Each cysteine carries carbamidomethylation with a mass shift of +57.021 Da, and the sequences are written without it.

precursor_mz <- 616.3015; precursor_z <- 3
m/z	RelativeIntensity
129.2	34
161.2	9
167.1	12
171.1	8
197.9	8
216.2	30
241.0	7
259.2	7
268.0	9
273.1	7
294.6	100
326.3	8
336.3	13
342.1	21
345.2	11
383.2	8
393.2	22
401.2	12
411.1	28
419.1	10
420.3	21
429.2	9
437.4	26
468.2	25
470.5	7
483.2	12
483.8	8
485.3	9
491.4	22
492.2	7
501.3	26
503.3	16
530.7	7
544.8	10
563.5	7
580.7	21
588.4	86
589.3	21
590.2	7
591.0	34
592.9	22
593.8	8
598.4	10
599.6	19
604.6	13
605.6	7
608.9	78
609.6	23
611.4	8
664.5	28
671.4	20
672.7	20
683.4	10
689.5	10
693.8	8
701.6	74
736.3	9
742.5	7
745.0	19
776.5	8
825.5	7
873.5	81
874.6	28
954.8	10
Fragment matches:
m/z 420.3: y4
m/z 491.4: y5
m/z 588.4: y6
m/z 294.6: y6(2+)
m/z 689.5: y7
m/z 776.5: y8
m/z 873.5: y9
m/z 437.4: y9(2+)
m/z 501.3: y10(2+)
m/z 544.8: y11(2+)
m/z 580.7: y12(2+)
m/z 608.9: y13(2+)
m/z 701.6: y15(2+)
m/z 468.2: y15(3+)
m/z 745.0: y16(2+)
m/z 530.7: y17(3+)
m/z 503.3: b5
m/z 342.1: b3-17
m/z 429.2: b4-17
m/z 485.3: b5-18
m/z 671.4: y7-18 or b7-17
m/z 492.2: y5 iso1
m/z 589.3: y6 iso1
m/z 874.6: y9 iso1
Best candidate: QETSGQGASKPSTPAGTSR (99%)
Modified residues: none
Calculated monoisotopic mass: 1845.8817 Da
Share of listed intensity explained: 59%
Bonds covered: 14 of 18
Protein match: Lipoprotein (KEC54_19145, A0AAX3WDE1)
Protein positions: 24-42
Species: Methylorubrum extorquens
Stretches of unproven order: Q1-E2, G16-R19

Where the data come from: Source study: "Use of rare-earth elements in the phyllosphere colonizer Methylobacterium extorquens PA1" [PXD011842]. Material from Methylorubrum extorquens PA1 was analysed. Recorded for this sample: strain: PA1; material: bacterial cells. Digest: trypsin. Acquired on Orbitrap Fusion with HCD. Low-resolution MS/MS; allow 0.5 m/z on fragment masses.